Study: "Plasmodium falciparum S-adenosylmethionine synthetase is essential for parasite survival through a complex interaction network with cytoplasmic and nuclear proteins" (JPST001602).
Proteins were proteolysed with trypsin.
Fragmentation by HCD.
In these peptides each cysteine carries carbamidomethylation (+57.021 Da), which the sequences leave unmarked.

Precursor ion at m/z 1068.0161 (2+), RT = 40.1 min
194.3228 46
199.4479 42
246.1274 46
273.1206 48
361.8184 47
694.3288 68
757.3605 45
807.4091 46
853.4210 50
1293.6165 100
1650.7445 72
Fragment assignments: 273.1206: b3, 694.3288: y6, 807.4091: y7, 1293.6165: y11, 1650.7445: y14
Sequence: QGSVIEEVVEEEISTTEEK
Confidence: 0.90
Close rivals: nothing close
Bonds covered: 5 of 18
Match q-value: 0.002
Neutral mass: 2134.018 Da